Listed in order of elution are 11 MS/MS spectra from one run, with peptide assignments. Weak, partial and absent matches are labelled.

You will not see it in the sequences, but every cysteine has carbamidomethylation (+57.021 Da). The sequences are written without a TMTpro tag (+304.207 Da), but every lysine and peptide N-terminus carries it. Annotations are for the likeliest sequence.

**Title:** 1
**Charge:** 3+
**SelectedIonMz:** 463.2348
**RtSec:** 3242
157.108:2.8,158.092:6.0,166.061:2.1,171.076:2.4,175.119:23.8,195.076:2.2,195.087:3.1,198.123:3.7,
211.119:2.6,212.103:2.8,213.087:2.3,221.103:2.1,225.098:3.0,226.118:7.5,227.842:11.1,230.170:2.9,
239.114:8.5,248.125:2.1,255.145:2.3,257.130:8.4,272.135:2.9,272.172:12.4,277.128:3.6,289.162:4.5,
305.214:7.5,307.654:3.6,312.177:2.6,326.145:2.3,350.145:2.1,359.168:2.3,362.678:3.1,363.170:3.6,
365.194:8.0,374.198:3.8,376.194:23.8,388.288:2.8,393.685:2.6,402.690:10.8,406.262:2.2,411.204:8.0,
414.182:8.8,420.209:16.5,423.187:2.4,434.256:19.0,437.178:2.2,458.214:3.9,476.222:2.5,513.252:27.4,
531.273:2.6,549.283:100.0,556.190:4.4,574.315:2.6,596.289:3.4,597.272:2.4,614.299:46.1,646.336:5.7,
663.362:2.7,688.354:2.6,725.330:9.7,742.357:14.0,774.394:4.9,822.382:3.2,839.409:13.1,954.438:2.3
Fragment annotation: {"y1": 175.119, "y2": 289.162, "y3": 376.194, "y4": 513.252, "y4(2+)": 257.130, "y5": 614.299, "y5(2+)": 307.654, "y6": 742.357, "y7": 839.409, "y7(2+)": 420.209, "y8": 954.438, "b1": 434.256, "b2": 549.283, "b3": 646.336, "b4": 774.394, "y1-H2O": 157.108, "y1-NH3": 158.092, "y2-NH3": 272.135, "y3-NH3": 359.168, "y4-H2O(2+)": 248.125, "y5-H2O": 596.289, "y5-NH3": 597.272, "y6-NH3": 725.330, "y6-H2O(2+)": 362.678, "y6-NH3(2+)": 363.170, "y7-NH3": 822.382, "y7-H2O(2+)": 411.204, "b2-H2O": 531.273, "a1": 406.262, "internal PQ-CO": 198.123, "internal TH-CO": 211.119, "internal DP": 213.087, "internal TH-H2O": 221.103, "internal HS": 225.098, "internal PQ": 226.118, "internal TH": 239.114, "internal THS": 326.145, "whole tag": 305.214}
Candidates, best first:
#1 EDPQTHSNR - secure
Error: +1.0 ppm | Specificity: one end was not made by the enzyme

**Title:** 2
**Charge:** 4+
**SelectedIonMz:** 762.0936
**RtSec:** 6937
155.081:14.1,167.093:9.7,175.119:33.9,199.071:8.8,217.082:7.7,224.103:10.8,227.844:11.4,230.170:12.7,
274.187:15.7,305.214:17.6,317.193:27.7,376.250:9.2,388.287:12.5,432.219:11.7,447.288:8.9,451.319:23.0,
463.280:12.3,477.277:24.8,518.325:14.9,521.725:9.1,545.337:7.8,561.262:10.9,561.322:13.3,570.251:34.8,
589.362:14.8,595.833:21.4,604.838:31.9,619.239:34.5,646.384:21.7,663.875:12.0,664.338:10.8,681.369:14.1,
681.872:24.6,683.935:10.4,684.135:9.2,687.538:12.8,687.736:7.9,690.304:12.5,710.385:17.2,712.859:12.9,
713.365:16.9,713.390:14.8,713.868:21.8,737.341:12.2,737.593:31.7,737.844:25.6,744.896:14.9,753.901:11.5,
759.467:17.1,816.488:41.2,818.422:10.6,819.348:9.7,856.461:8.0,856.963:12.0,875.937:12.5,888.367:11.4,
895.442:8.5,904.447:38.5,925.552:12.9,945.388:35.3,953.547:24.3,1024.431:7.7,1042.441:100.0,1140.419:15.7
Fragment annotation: {"y1": 175.119, "y3": 317.193, "y4": 432.219, "y5": 561.262, "y6": 690.304, "y7": 819.348, "y10": 1140.419, "y11(2+)": 619.239, "b1": 376.250, "b2": 447.288, "b3": 518.325, "b4": 589.362, "b5": 646.384, "b6": 759.467, "b7": 816.488, "b8": 953.547, "b8(2+)": 477.277, "b10(2+)": 561.322, "b11(2+)": 604.838, "b13(2+)": 681.872, "b14(2+)": 710.385, "b15(2+)": 753.901, "b16(2+)": 818.422, "b17(2+)": 875.937, "b18(2+)": 904.447, "y8-H3PO4": 888.367, "y9-H3PO4": 945.388, "y10-H3PO4": 1042.441, "y10-H3PO4(2+)": 521.725, "y11-H3PO4(2+)": 570.251, "b11-H2O(2+)": 595.833, "b15-H2O(2+)": 744.896, "b18-H2O(2+)": 895.442, "a8": 925.552, "internal PG": 155.081, "internal SE-H2O": 199.071, "internal SE": 217.082, "whole tag": 305.214}
Candidates, best first:
#1 AAAAGLGHPASPGGSEDGPPGS[+79.9663]EEEDAAR with an M+1 precursor - secure

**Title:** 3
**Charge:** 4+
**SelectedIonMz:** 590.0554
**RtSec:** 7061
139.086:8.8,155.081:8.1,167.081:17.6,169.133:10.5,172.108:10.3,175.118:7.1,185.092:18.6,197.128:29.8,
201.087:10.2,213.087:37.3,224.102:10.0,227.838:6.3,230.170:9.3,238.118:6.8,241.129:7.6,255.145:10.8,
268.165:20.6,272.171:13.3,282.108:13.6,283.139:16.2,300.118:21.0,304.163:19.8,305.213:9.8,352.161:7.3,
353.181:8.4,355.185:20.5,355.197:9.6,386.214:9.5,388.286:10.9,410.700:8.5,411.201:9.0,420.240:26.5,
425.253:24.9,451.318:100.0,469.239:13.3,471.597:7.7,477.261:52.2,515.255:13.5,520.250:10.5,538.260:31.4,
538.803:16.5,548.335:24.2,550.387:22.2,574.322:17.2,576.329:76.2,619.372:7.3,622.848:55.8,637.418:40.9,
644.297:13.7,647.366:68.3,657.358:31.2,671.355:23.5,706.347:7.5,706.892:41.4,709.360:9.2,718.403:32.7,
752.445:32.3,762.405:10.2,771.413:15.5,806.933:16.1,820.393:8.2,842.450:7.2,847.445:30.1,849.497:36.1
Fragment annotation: {"y1": 175.118, "y2": 272.171, "y3": 386.214, "y4": 515.255, "y5": 644.297, "y6(2+)": 538.803, "y7(2+)": 574.322, "y8(2+)": 622.848, "y9(2+)": 706.347, "b1": 420.240, "b2": 477.261, "b3": 576.329, "b4": 647.366, "b5": 718.403, "b6": 847.445, "y2-NH3": 255.145, "y9-H3PO4(2+)": 657.358, "y10-H3PO4(2+)": 706.892, "y11-H3PO4(2+)": 771.413, "y12-H3PO4(2+)": 806.933, "y13-H3PO4(2+)": 842.450, "a3": 548.335, "a4": 619.372, "internal AE": 201.087, "whole tag": 305.213}
Candidates, best first:
#1 N[+0.9840]GVAAEVS[+79.9663]PAKEENPR - probable
Error: +0.2 ppm

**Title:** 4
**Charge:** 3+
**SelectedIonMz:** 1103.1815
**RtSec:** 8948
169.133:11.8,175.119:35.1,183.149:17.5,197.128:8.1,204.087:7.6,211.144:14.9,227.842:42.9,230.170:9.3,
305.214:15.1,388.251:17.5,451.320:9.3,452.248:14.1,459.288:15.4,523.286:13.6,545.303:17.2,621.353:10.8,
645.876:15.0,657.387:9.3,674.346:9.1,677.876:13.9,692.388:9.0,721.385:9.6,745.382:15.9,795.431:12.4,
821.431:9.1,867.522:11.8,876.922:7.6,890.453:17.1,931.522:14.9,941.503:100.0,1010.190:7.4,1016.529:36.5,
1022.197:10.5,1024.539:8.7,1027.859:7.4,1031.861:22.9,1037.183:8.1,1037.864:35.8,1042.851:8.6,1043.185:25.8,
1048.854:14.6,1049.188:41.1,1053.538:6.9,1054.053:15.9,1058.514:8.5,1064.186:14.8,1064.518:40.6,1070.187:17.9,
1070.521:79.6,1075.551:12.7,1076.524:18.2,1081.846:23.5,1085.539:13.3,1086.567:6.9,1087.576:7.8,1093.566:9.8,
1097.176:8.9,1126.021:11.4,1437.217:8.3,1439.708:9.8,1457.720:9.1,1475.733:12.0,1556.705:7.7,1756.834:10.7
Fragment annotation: {"y1": 175.119, "y4": 545.303, "y5": 674.346, "y6": 745.382, "y8": 941.503, "b1": 452.248, "b2": 523.286, "b4": 721.385, "b6": 931.522, "y9-H3PO4": 1024.539, "y14-H3PO4": 1457.720, "y17-H3PO4": 1756.834, "b2-CH4SO": 459.288, "b4-CH4SO": 657.387, "b6-CH4SO": 867.522, "b10-H3PO4(2+)": 677.876, "precursor-H3PO4(3+)": 1070.187, "precursor-NH3(3+)": 1097.176, "whole tag": 305.214, "precursor-H3PO4(3+)+i": 1070.521}
Candidates, best first:
#1 M[+15.9949]APTPIPTRS[+79.9663]PSDSSTAST[+79.9663]PVAEQIER with an M+1 precursor - uncertain
#2 M[+15.9949]APTPIPTRS[+79.9663]PS[+79.9663]DSSTASTPVAEQIER with an M+1 precursor - outside chance

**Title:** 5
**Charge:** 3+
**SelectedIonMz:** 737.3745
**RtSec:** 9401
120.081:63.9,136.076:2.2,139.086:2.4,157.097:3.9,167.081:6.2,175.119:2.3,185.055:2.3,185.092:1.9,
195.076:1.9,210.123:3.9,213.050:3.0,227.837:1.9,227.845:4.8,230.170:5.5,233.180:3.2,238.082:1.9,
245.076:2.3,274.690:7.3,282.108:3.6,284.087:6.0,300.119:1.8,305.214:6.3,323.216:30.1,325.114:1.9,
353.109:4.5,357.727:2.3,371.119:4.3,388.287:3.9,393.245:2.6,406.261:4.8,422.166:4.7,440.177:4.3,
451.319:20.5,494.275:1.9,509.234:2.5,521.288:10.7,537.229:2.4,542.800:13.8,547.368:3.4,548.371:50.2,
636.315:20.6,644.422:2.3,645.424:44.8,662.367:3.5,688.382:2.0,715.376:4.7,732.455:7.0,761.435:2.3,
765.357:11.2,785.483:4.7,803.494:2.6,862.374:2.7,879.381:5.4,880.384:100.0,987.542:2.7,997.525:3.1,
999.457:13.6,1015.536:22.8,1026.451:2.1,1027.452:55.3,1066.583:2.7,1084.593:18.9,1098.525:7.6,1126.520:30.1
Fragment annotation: nothing assigned
Candidates, best first: no confident match

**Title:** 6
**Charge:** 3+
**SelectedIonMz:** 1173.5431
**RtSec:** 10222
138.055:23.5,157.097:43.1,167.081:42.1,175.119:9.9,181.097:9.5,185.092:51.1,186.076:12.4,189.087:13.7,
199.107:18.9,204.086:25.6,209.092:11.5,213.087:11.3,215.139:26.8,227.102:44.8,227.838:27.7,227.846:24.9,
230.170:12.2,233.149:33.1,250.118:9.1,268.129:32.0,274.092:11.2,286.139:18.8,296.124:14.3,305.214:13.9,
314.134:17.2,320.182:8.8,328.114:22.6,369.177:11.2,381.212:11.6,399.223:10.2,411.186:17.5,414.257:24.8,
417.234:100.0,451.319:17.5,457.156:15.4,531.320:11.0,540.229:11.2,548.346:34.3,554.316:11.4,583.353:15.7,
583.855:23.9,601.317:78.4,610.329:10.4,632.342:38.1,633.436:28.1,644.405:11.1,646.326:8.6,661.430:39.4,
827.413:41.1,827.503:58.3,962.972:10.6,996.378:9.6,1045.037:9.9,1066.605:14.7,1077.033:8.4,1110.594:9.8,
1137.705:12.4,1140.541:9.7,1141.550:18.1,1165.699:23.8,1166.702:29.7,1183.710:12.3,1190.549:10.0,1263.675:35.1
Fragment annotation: {"y2": 233.149, "y3": 320.182, "y4": 417.234, "y6": 601.317, "y8": 827.413, "y11": 1140.541, "b2": 548.346, "b3": 661.430, "b8": 1263.675, "b8(2+)": 632.342, "y2-H2O": 215.139, "y4-H2O": 399.223, "b2-NH3": 531.320, "b3-NH3": 644.405, "b5-H3PO4": 827.503, "b5-H3PO4(2+)": 414.257, "b8-H3PO4": 1165.699, "b8-H3PO4(2+)": 583.353, "a3": 633.436, "internal PS-CO": 157.097, "internal PS-H2O": 167.081, "internal TP-H2O": 181.097, "internal PS": 185.092, "internal ST": 189.087, "internal TP": 199.107, "internal PE-H2O": 209.092, "internal PD": 213.087, "internal PE": 227.102, "internal PST-H2O": 268.129, "internal PST": 286.139, "internal TPD-H2O": 296.124, "internal TPD": 314.134, "internal PDD": 328.114, "internal PSPS": 369.177, "internal PSEP": 411.186, "internal PDDE": 457.156, "internal PSEPE": 540.229, "whole tag": 305.214, "b8-H3PO4+i": 1166.702}
Candidates, best first:
#1 SRIPS[+79.9663]PLQPEM[+15.9949]QGTPDDEPSEPEPSPSTL - probable
Error: -1.6 ppm | Specificity: one end was not made by the enzyme

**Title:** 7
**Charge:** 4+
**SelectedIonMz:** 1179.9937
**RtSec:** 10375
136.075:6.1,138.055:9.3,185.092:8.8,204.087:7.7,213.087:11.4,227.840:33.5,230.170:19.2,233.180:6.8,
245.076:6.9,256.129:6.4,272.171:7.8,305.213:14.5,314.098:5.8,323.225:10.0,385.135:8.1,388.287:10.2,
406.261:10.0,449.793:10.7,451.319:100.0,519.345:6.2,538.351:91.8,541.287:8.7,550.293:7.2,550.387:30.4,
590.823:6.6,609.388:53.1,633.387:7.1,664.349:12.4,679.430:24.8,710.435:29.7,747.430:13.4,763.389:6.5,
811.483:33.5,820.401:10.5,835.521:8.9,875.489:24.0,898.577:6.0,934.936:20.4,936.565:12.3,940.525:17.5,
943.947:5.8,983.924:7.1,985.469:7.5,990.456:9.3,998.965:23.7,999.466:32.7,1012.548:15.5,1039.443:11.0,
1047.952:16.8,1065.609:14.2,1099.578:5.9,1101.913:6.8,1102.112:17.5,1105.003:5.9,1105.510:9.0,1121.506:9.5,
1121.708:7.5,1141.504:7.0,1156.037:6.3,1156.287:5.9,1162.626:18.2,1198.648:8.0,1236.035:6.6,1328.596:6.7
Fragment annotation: {"y1": 451.319, "y2": 538.351, "y3": 609.388, "y4": 710.435, "y5": 811.483, "y6": 940.525, "b1": 406.261, "b2": 519.345, "b3": 633.387, "b4": 747.430, "b5": 875.489, "b6": 1012.548, "b7": 1099.578, "b7(2+)": 550.293, "b8": 1198.648, "b9(2+)": 664.349, "b14(2+)": 983.924, "b15(2+)": 1047.952, "b7-H2O(2+)": 541.287, "b8-H2O(2+)": 590.823, "b12-H3PO4(2+)": 820.401, "b14-H3PO4(2+)": 934.936, "b15-H3PO4(2+)": 998.965, "b15-NH3(2+)": 1039.443, "b17-H3PO4(2+)": 1105.003, "internal PD-CO": 185.092, "internal PD": 213.087, "internal DE": 245.076, "imm. Y": 136.075, "whole tag": 305.213, "b15-H3PO4(2+)+i": 999.466, "b17-H3PO4(2+)+i": 1105.510}
Candidates, best first:
#1 TINNQHSVES[+79.9663]QDNDQPDYDS[+79.9663]VAS[+79.9663]DEDTDLETTASK - uncertain
#2 TINNQHSVES[+79.9663]QDNDQPDYDS[+79.9663]VASDEDT[+79.9663]DLETTASK - outside chance
#3 TINNQHSVES[+79.9663]QDNDQPDYDSVAS[+79.9663]DEDT[+79.9663]DLETTASK - outside chance
#4 TINNQHSVES[+79.9663]QDNDQPDY[+79.9663]DS[+79.9663]VASDEDTDLETTASK - outside chance

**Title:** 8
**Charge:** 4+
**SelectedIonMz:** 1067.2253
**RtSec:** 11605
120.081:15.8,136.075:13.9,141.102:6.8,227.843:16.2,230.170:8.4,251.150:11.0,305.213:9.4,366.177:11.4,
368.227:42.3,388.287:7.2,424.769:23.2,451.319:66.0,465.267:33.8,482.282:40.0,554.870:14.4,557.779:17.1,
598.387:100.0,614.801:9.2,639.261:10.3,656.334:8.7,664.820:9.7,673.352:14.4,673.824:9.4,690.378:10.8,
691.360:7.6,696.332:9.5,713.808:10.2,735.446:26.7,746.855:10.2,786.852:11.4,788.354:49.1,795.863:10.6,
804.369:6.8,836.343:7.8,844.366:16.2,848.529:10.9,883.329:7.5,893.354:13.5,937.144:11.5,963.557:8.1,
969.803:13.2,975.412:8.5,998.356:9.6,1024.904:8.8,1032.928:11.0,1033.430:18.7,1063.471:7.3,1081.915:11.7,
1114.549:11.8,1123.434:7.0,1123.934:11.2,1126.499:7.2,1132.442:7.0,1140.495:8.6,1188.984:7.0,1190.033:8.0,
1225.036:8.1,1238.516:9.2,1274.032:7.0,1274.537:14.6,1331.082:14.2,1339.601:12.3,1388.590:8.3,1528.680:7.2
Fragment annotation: {"y1": 451.319, "y2": 598.387, "y3": 735.446, "y3(2+)": 368.227, "y4": 848.529, "y4(2+)": 424.769, "y5": 963.557, "y5(2+)": 482.282, "internal DLH": 366.177, "internal PPAEED": 639.261, "imm. F": 120.081, "imm. Y": 136.075, "whole tag": 305.213}
Candidates, best first:
#1 S[+79.9663]PQPPAEEDEDDFDDTLVAIDTY[+79.9663]NCDLHFK with an M+1 precursor - uncertain
#2 S[+79.9663]PQPPAEEDEDDFDDT[+79.9663]LVAIDTYNCDLHFK with an M+1 precursor - outside chance

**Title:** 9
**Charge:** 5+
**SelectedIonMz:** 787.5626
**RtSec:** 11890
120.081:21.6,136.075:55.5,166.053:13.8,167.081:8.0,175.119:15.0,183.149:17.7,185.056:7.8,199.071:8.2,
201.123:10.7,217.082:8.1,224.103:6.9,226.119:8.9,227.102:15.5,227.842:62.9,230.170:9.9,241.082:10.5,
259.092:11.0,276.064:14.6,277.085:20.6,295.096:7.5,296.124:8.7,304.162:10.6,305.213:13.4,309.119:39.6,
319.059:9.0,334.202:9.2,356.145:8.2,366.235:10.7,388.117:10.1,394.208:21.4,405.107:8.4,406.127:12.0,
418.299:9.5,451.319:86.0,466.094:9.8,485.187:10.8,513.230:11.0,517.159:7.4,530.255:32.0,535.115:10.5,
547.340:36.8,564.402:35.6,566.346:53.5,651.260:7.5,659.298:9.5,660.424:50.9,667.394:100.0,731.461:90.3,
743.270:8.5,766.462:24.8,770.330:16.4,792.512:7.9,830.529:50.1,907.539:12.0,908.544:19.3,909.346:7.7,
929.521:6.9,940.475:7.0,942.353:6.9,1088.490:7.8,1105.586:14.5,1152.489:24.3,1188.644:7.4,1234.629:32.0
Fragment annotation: {"y1": 451.319, "y2": 566.346, "y3": 667.394, "y3(2+)": 334.202, "y4": 766.462, "y5": 929.521, "y8": 1188.644, "b1": 418.299, "b2": 547.340, "b3": 660.424, "b4": 731.461, "b5": 830.529, "b7": 1105.586, "b8": 1234.629, "internal TD-H2O": 199.071, "internal VT": 201.123, "internal TD": 217.082, "internal EP": 227.102, "internal EE-H2O": 241.082, "internal EE": 259.092, "internal CD": 276.064, "internal EM[+15.9949]": 277.085, "internal EPE": 356.145, "internal EEM[+15.9949]-H2O": 388.117, "internal CDE": 405.107, "internal EEM[+15.9949]": 406.127, "internal EPEE": 485.187, "internal PEEEEE": 743.270, "imm. Y": 136.075, "whole tag": 305.213}
Candidates, best first:
#1 LELAVCDEPS[+79.9663]EPEEEEEM[+15.9949]EVGTTYVTDK with an M+1 precursor - probable

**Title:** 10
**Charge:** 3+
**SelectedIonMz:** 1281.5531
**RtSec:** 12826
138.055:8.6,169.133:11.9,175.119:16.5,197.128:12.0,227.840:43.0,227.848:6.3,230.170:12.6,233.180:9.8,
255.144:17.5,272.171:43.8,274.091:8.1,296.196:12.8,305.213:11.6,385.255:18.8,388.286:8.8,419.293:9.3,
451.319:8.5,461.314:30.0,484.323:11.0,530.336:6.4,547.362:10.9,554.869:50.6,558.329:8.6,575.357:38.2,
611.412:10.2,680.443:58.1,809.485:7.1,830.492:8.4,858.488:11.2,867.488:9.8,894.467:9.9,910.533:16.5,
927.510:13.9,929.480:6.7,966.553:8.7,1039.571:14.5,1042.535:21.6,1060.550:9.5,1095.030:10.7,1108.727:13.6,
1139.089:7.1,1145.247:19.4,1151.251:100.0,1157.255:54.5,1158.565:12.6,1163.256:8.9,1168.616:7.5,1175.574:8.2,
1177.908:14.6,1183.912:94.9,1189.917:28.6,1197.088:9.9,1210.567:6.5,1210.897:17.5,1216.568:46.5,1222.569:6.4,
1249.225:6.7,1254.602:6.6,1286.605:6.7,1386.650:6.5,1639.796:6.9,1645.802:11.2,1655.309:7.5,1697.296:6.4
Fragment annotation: nothing assigned
Candidates, best first: unassigned

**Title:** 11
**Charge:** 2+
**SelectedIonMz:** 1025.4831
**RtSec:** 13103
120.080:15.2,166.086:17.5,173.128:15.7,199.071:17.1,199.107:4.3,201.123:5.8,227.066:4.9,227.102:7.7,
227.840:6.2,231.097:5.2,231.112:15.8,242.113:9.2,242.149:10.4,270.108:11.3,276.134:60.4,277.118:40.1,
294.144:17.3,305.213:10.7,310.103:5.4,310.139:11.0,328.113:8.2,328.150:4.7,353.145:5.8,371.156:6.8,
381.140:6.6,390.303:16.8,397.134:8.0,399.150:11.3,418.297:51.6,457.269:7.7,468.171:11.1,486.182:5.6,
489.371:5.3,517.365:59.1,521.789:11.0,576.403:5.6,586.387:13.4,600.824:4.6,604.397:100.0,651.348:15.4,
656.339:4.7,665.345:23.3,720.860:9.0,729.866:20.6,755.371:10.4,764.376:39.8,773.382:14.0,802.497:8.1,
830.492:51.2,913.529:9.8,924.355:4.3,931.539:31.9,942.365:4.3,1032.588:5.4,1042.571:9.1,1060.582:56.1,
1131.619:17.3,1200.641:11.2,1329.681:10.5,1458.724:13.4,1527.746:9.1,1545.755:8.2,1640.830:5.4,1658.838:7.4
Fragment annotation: {"y1": 166.086, "y2": 294.144, "b1": 418.297, "b2": 517.365, "b3": 604.397, "b5": 830.492, "b6": 931.539, "b7": 1060.582, "b8": 1131.619, "y2-H2O": 276.134, "y2-NH3": 277.118, "b3-H2O": 586.387, "b6-H2O": 913.529, "b7-H2O": 1042.571, "b9-H3PO4": 1200.641, "b10-H3PO4": 1329.681, "b11-H3PO4": 1458.724, "b12-H3PO4": 1545.755, "b13-H3PO4": 1658.838, "a1": 390.303, "a2": 489.371, "a3": 576.403, "a5": 802.497, "a7": 1032.588, "internal SL-CO": 173.128, "internal PE-CO": 199.107, "internal SL": 201.123, "internal PE": 227.102, "internal ET": 231.097, "internal LQ": 242.149, "internal PET-H2O": 310.139, "internal PET": 328.150, "imm. F": 120.080, "whole tag": 305.213}
Candidates, best first:
#1 LVSPETEAS[+79.9663]EESLQF - secure
Error: +0.0 ppm | Specificity: one end was not made by the enzyme

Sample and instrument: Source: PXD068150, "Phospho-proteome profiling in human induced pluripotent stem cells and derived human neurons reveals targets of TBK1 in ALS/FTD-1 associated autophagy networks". The specimen is from Homo sapiens. Conditions of this sample: method: TMTpro 18-plex, Orbitrap HCD MS2. Protease used: trypsin. Acquired with HCD fragmentation.